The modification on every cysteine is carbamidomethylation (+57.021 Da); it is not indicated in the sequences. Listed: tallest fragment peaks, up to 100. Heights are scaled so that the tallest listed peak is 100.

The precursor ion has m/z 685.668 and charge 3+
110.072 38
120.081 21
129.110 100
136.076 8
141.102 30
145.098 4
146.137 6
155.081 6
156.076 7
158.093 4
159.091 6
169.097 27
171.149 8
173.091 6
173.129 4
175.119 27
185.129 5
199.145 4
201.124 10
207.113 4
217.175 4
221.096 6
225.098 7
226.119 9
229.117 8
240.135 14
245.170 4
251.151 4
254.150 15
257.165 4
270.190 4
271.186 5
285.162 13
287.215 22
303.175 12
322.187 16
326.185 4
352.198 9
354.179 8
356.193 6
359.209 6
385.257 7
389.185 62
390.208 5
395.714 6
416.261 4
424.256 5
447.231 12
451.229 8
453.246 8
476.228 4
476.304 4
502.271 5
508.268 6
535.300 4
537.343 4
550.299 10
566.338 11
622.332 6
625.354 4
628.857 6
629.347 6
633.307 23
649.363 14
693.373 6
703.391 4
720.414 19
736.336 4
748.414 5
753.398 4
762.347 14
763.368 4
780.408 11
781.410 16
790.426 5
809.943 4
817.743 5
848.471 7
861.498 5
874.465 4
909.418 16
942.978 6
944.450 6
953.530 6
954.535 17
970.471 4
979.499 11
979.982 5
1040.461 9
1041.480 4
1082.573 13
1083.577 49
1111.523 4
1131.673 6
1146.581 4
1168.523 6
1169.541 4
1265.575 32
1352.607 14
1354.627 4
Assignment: PAGGAVLHSPGAMFEWGSQR - almost certain, 99%
Elemental formula: C91H135N27O26S
Share of listed intensity explained: 35%
Bond coverage: 16 of 19
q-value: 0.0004
Source protein: Protein rogdi homolog (ROGDI, Q9GZN7)
Protein positions: 219-238
Neutral mass: 2053.982 Da
Stretches of unproven order: P1-A2, G4-A5, G11-A12
Ion assignments: 110.072: imm H, 120.081: imm F, 141.102: a2, 158.093: y1-NH3, 159.091: imm W, 169.097: b2, 175.119: y1, 226.119: b3, 303.175: y2, 326.185: a5, 352.198: b8++, 354.179: b5, 390.208: y3, 395.714: b9++, 447.231: y4, 453.246: b6, 508.268: b12++, 566.338: b7, 633.307: y5, 703.391: b8, 736.336: y13-H2O++, 762.347: y6, 790.426: b9, 909.418: y7, 970.471: y19-H2O++, 1040.461: y8, 1146.581: b13, 1168.523: y10, 1265.575: y11, 1352.607: y12

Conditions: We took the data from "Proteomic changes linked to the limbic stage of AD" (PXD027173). In terms of species, the sample is from Homo sapiens. Recorded for this sample: material: brain tissue, entorhinal cortex; clinical group: Alzheimer's disease (Braak stage III-IV); extract: NAS-d3 chemical acetylation, unenriched peptides (global proteome and acetylome). Proteins were subjected to digestion with trypsin. The instrument in this experiment was Q Exactive HF; ions were fragmented by HCD.